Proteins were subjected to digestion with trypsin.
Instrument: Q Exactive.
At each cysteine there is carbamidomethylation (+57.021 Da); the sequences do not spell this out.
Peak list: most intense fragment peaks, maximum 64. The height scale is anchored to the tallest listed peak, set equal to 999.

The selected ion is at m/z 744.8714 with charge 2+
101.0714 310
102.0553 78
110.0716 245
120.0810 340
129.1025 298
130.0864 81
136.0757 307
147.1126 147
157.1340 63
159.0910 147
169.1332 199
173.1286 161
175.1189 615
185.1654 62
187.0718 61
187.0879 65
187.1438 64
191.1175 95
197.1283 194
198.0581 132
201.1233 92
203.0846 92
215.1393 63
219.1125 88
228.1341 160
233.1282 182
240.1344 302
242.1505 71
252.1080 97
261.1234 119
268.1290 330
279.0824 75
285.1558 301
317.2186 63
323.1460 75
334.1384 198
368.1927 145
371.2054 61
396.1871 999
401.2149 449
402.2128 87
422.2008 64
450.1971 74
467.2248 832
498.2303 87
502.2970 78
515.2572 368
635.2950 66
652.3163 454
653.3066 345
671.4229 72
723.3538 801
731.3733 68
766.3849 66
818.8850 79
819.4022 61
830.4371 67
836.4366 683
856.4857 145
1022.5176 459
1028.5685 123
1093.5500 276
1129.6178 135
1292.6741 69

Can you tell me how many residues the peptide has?
13 residues.

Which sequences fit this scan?
[Gln->pyro-Glu]-QGVQAWLAHNPER - high

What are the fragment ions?
- 396.1871: b4
- 467.2248: b5
- 723.3538: y6
- 836.4366: y7
- 175.1189: y1
- 1022.5176: y8
- 652.3163: y5
- 401.2149: y3
- 515.2572: y4
- 653.3066: b6
- 268.1290: b3
- 101.0714: Imm-Q
- 240.1344: a3
- 285.1558: GVQ internal
- 1093.5500: y9
- 110.0716: Imm-H
- 228.1341: VQ internal
- 159.0910: Imm-W
- 368.1927: a4
- 252.1080: HN internal
- 498.2303: y4-NH3
- 102.0553: Imm-E
- 323.1460: AHN internal
- 450.1971: b5-NH3
- 766.3849: b7
- 635.2950: b6-H2O
- 371.2054: AWL internal

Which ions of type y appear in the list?
y1, y3, y4, y5, y6, y7, y8 and y9.

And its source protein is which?
Acetylornithine deacetylase ArgE (argE_1, A0ABR4RJ31), residues 35 to 47.